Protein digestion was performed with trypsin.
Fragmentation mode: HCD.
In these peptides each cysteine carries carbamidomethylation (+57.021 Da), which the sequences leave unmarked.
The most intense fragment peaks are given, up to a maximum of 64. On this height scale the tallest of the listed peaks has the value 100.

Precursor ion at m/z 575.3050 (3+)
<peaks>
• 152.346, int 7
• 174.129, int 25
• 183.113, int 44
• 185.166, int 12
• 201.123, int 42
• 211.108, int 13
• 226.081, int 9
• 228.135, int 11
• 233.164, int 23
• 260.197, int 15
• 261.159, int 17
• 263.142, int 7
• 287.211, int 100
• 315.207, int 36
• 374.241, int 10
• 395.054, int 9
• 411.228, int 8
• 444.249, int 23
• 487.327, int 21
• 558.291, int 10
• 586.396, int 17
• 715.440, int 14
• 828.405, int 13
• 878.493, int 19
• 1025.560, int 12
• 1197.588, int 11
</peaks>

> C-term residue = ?
That is lysine (K).

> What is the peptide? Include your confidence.
EVNNNKFYEVLNLK
Chance of being right: 99%

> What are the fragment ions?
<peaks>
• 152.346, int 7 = none
• 174.129, int 25 = none
• 183.113, int 44 = none
• 185.166, int 12 = none
• 201.123, int 42 = a2
• 211.108, int 13 = b2-H2O
• 226.081, int 9 = none
• 228.135, int 11 = none
• 233.164, int 23 = none
• 260.197, int 15 = y2
• 261.159, int 17 = none
• 263.142, int 7 = none
• 287.211, int 100 = none
• 315.207, int 36 = none
• 374.241, int 10 = y3
• 395.054, int 9 = none
• 411.228, int 8 = none
• 444.249, int 23 = none
• 487.327, int 21 = y4
• 558.291, int 10 = none
• 586.396, int 17 = y5
• 715.440, int 14 = y6
• 828.405, int 13 = b7-H2O
• 878.493, int 19 = y7
• 1025.560, int 12 = y8
• 1197.588, int 11 = none
</peaks>

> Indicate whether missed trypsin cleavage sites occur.
1 missed, following K6.

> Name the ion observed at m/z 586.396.
m/z 586.396 corresponds to y5, i.e. the last 5 residues (VLNLK), charge 1+.

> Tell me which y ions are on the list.
y2, y3, y4, y5, y6, y7 and y8.

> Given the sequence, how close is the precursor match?
The m/z should be 575.3053 in theory, so the error is -0.5 ppm.